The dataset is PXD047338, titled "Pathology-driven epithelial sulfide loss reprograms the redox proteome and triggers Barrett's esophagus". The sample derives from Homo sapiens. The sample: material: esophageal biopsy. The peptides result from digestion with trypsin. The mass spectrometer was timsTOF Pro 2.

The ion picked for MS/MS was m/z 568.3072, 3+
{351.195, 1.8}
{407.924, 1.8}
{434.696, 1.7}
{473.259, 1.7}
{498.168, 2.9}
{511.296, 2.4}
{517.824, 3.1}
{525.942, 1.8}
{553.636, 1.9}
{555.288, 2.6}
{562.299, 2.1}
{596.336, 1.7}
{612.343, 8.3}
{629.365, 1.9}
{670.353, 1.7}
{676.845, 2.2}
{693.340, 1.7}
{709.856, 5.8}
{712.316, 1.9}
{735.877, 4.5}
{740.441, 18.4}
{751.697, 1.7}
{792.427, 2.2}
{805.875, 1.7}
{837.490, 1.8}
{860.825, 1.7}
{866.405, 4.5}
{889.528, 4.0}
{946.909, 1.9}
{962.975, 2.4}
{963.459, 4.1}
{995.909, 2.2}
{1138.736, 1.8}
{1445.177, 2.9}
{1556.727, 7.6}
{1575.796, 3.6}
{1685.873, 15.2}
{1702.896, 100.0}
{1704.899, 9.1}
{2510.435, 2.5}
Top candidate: KRPETKPSSDLETSK
Match confidence: probable
Modifications: none
Precursor error: +5.9 ppm
Matched intensity: 61%
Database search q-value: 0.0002
Taxon: Homo sapiens
Neutral mass: 1701.900 Da
Interpreted peaks: 511.296 b4, 562.299 parent-18^3, 612.343 b5, 709.856 y13^2, 740.441 b6, 837.490 b7, 866.405 y8, 963.459 y9, 1702.896 parent